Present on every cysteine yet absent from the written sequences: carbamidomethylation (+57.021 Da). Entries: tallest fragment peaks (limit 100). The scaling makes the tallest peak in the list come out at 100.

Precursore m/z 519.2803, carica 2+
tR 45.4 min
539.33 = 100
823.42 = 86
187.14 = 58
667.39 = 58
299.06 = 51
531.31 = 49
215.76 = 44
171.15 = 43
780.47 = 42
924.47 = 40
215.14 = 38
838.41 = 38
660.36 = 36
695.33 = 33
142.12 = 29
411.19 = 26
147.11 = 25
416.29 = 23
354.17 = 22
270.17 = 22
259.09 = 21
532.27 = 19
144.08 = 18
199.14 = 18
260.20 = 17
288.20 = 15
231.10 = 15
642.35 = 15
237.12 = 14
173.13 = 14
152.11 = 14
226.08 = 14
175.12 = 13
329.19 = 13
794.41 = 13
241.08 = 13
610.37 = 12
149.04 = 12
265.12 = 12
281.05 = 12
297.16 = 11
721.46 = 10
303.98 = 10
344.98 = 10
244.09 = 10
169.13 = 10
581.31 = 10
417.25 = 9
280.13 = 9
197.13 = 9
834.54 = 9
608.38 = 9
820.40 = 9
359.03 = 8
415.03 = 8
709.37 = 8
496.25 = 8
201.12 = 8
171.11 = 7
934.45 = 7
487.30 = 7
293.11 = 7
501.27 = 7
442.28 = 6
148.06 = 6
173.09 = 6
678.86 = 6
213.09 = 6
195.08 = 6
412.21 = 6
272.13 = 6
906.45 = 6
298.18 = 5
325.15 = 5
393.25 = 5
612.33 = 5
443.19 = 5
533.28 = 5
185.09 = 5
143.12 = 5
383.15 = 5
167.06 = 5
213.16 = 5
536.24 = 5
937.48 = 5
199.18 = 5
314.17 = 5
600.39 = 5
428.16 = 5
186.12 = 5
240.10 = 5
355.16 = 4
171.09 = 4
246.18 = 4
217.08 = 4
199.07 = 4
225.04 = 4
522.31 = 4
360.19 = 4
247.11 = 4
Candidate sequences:
- LTYEN[+0.9840]GVLK (near certain, 99%)
Modifications: deamidation on N5
Calculated mass: 1036.5441 Da
Backbone bonds with an ion: 7 of 8
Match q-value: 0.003
Measured neutral mass: 1036.546 Da
Order not shown by the fragments: G6-V7
Peaks accounted for:
147.11  y1
260.20  y2
416.29  y4
531.31  y5
660.36  y6
823.42  y7
412.21  y7++
924.47  y8
215.14  b2
642.35  y6-H2O
906.45  y8-H2O
197.13  b2-H2O
360.19  b3-H2O
187.14  a2
272.13  N[+0.9840]GV internal

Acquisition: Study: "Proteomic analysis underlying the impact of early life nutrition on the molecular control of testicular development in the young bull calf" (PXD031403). Sample source (organism): Bos taurus. Conditions of this sample: material: testes parenchyma. Proteins were cut into peptides with trypsin. Setup: Q Exactive, HCD.